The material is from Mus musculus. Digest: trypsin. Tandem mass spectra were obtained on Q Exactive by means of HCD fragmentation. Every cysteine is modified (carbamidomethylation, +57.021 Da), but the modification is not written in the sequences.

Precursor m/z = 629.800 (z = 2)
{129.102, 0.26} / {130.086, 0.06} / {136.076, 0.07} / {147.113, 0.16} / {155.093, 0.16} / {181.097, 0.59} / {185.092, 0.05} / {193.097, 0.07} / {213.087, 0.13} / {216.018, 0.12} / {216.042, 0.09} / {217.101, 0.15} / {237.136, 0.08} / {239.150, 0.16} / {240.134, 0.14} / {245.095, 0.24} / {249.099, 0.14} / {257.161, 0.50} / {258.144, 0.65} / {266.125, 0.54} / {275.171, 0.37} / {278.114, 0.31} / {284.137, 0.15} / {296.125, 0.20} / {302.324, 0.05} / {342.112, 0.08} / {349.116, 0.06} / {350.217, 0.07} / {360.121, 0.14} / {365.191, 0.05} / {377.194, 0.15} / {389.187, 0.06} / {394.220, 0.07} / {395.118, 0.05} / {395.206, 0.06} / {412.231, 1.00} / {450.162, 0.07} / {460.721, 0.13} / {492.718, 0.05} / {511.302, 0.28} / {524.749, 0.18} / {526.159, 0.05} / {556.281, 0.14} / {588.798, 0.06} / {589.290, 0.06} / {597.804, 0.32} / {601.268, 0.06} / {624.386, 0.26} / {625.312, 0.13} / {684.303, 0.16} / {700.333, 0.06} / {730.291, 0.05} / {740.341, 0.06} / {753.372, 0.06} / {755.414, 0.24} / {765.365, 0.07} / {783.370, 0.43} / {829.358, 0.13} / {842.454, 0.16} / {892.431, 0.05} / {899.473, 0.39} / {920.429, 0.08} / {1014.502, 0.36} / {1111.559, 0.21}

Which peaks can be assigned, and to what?
y1 (147.113) | y2 (275.171) | y3 (412.231) | y4 (511.302) | y5 (624.386) | y6 (755.414) | y7 (842.454) | y8 (899.473) | y9 (1014.502) | y10 (1111.559) | y10^2 (556.281) | b2 (245.095) | b3 (360.121) | b9^2 (492.718) | y1-H2O (129.102) | y1-NH3 (130.086) | y2-H2O (257.161) | y2-NH3 (258.144) | y3-H2O (394.220) | y3-NH3 (395.206) | b2-CH4SO (181.097) | b3-CH4SO (296.125) | b3-H2O (342.112) | b7-CH4SO (684.303) | b7-H2O (730.291) | b8-CH4SO (783.370) | b8-H2O (829.358) | b9-CH4SO (920.429) | a2 (217.101) | internal PD-CO (185.092) | internal PD (213.087) | internal VH (237.136) | internal HQ (266.125) | internal LVH (350.217) | internal VHQ (365.191) | internal GSML (389.187) | internal PDGSML (601.268)

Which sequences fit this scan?
M(ox)PDGSMLVHQK
Estimated confidence: very high

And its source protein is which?
Mucin-2 (Fcgbp, E9Q9C6), residues 2511 to 2521; it is shared, with other genes numbering 1.

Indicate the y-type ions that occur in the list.
y1, y2, y3, y4, y5, y6, y7, y8, y9 and y10.

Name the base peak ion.
The ion at m/z 412.231 is y3, corresponding to the last 3 residues (HQK), charge 1+.

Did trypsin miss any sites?
Count: 0.